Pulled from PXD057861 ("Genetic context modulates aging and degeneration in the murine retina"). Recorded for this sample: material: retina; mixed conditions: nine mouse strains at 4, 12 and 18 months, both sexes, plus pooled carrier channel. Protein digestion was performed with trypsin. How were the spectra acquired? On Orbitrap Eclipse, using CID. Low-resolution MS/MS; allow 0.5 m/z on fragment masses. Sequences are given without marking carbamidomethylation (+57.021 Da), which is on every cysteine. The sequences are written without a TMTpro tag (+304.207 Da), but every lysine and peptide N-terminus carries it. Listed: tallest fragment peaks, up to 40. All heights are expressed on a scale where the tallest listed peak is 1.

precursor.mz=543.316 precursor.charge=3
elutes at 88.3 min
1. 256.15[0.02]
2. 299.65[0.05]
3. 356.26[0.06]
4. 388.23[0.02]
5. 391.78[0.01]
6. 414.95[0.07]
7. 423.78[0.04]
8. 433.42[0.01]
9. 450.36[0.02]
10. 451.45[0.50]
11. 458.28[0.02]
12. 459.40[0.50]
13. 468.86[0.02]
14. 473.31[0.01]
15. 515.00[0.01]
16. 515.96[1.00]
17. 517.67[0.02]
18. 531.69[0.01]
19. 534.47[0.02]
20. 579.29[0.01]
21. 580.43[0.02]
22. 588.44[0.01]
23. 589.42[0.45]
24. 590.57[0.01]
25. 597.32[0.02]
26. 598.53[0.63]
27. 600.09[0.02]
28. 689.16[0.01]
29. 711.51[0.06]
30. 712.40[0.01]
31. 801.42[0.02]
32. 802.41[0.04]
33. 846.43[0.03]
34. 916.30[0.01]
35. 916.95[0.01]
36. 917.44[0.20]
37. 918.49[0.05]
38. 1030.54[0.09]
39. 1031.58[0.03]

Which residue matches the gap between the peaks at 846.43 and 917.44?
Peak-to-peak difference 71.01; matches alanine (A), residue mass 71.04.

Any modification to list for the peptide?
None.

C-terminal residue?
The residue is lysine (K).

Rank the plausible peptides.
QYSYALFK (confident)

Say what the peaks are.
451.45 [y1], 299.65 [y2^2], 711.51 [y3], 356.26 [y3^2], 846.43 [b4], 423.78 [b4^2], 917.44 [b5], 459.40 [b5^2], 1030.54 [b6], 515.96 [b6^2], 589.42 [b7^2], 414.95 [b4-H2O^2], 450.36 [b5-H2O^2], 598.53 [y7^2 or y2], 712.40 [y3 M+1], 918.49 [b5 M+1], 1031.58 [b6 M+1]

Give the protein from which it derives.
Potassium/sodium hyperpolarization-activated cyclic nucleotide-gated channel 1 (Hcn1, O88704), residues 333 to 340 (other genes whose proteins hold it: 1).

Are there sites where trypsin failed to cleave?
Zero.

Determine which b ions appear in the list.
b4, b5, b6 and b7.